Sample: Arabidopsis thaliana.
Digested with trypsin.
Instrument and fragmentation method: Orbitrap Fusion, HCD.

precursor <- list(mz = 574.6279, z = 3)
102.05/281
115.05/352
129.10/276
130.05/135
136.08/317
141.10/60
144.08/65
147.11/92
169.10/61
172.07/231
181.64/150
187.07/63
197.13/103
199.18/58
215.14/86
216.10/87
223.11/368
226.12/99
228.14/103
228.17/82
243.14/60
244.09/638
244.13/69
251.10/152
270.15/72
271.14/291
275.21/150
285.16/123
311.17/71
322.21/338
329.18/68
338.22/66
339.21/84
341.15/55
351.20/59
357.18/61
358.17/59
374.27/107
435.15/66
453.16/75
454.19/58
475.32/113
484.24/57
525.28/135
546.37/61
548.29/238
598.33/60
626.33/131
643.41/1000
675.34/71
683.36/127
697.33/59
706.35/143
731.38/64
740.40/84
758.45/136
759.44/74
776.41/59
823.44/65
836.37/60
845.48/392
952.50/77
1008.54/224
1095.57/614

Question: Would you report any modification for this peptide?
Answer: No modification to report.

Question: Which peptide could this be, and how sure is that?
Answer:
1) GGELNGVSYSDPATVKK [99%]

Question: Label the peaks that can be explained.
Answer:
y1 +K	147.11
y2 +K	275.21
y3 +V	374.27
y4 +T	475.32
y5 +A	546.37
y6 +P	643.41
y6^2	322.21
y7 +D	758.45
y8 +S	845.48
y9 +Y	1008.54
y10 +S	1095.57
y10^2	548.29
y12^2 +GV	626.33
y13^2 +N	683.36
b2 +GG	115.05
b3 +E	244.09
b4 +L	357.18
y1-H2O	129.10
y14-NH3^2	731.38
b5-NH3	454.19
a3	216.10
a4	329.18
internal-PA-CO	141.10
internal-NG-CO	144.08
internal-PA	169.10
internal-NG	172.07
internal-GE	187.07
internal-EL-CO	215.14
internal-SY-CO	223.11
internal-GVS-H2O	226.12
internal-LN	228.14
internal-VK	228.17
internal-EL	243.14
internal-GVS	244.13
internal-SY	251.10
internal-PAT	270.15
internal-NGV	271.14
internal-LNG	285.16
internal-NGVS	358.17
internal-SYSD	453.16
imm. E	102.05
imm. Y	136.08

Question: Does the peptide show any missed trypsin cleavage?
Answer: Cleavage did not occur after K16; the total is 1.

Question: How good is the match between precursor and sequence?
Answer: Taking 574.6283 as the calculated m/z, the error equals -0.8 ppm.

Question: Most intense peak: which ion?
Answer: m/z 643.41 is labelled y6, which refers to the last 6 residues (PATVKK), charge 1+.

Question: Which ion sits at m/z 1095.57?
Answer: m/z: 1095.57 | Ion: y10 | Description: the last 10 residues (SYSDPATVKK), charge 1+